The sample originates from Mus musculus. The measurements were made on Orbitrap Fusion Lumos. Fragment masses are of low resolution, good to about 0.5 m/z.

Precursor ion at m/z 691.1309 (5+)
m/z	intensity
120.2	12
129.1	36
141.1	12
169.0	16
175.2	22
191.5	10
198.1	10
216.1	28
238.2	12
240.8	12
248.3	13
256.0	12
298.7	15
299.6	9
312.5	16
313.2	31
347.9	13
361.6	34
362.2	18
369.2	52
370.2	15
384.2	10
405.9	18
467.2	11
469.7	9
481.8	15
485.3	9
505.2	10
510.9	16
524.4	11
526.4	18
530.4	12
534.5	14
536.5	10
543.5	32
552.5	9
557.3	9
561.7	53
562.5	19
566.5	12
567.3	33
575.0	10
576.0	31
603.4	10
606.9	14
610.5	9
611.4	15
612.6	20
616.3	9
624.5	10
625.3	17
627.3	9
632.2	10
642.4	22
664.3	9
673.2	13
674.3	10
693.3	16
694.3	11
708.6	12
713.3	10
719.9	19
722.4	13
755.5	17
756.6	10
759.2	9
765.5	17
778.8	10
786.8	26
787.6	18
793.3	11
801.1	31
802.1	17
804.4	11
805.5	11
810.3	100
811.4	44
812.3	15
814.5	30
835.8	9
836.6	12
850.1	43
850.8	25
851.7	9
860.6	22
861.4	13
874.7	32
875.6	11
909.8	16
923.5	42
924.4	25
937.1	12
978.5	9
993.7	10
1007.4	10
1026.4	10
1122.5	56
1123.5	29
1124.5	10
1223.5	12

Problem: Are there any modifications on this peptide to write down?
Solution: Affirmative: phosphorylation on S3.

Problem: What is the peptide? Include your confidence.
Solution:
1) RRS[Phospho]LEPSENVHGAGGAFPASQTPSKPASADGHR 90%
2) RRSLEPS[Phospho]ENVHGAGGAFPASQTPSKPASADGHR 5%
Positional isomers that this scan does not fully resolve.

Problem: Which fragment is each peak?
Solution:
m/z 175.2: y1
m/z 369.2: y3
m/z 713.3: y7
m/z 810.3: y8
m/z 1122.5: y11
m/z 561.7: y11++
m/z 1223.5: y12
m/z 719.9: y14++
m/z 755.5: y15++
m/z 313.2: b2
m/z 240.8: b3++
m/z 722.4: b5
m/z 693.3: b11++
m/z 814.5: b15++
m/z 850.1: b16++
m/z 567.3: b16+++
m/z 923.5: b17++
m/z 467.2: y4-NH3
m/z 248.3: b4-H3PO4++
m/z 526.4: b9-H3PO4++
m/z 576.0: b10-H3PO4++
m/z 765.5: b15-H3PO4++
m/z 801.1: b16-H3PO4++
m/z 874.7: b17-H3PO4++
m/z 129.1: a1
m/z 361.6: b5++ or b6-H3PO4++
m/z 120.2: imm(F)
m/z 370.2: y3 iso1
m/z 811.4: y8 iso1
m/z 1123.5: y11 iso1

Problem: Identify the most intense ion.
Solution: The ion y8 gives the peak at m/z 810.3; it corresponds to the last 8 residues (PASADGHR), charge 1+.

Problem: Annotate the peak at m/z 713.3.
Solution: The m/z 713.3 peak is y7, meaning the last 7 residues (ASADGHR), charge 1+.

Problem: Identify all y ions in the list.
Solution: y1, y3, y7, y8, y11, y12, y14 and y15.

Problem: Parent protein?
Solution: Proto-oncogene tyrosine-protein kinase Src (Src, P05480), residues 15 to 47.